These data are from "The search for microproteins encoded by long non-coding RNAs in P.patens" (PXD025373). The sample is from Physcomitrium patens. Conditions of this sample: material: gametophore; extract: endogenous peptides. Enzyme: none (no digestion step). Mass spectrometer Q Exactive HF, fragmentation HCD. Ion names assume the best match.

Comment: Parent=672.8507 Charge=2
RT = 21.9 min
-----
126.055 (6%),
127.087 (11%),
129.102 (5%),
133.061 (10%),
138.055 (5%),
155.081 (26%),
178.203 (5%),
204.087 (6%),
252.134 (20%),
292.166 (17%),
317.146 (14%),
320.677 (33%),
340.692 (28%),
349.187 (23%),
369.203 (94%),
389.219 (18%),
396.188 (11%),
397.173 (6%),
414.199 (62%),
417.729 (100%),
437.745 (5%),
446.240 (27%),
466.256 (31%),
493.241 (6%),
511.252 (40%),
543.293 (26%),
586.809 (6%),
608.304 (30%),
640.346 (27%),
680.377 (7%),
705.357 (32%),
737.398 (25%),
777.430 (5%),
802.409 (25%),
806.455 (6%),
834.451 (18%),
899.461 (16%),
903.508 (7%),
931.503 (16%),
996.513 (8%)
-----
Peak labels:
127.087	a(2)
133.061	y(1)
155.081	b(2)
252.134	b(3)
292.166	int. PPP
317.146	y(3)
349.187	b(4)
389.219	int. PPPP
396.188	y(4)-H2O
397.173	y(4)-NH3
414.199	y(4)
446.240	b(5)
493.241	y(5)-H2O
511.252	y(5)
543.293	b(6)
608.304	y(6)
640.346	b(7)
705.357	y(7)
737.398	b(8)
802.409	y(8)
806.455	a(9)
834.451	b(9)
899.461	y(9)
903.508	a(10)
931.503	b(10)
996.513	y(10)
Candidates:
1) GPPPPPPPPPPPSN (high, 95%)
PTMs: none
Formula: C64H93N15O17
Theoretical neutral mass: 1343.6874 Da
Matched intensity: 61%
Bond coverage: 11 of 13
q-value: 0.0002
Protein match: Mg-protoporphyrin IX chelatase (LOC112292484, A9SD10)
Protein positions: 426-439
Organism: Physcomitrium patens
Order taken from the database: G1-P2, P12-S13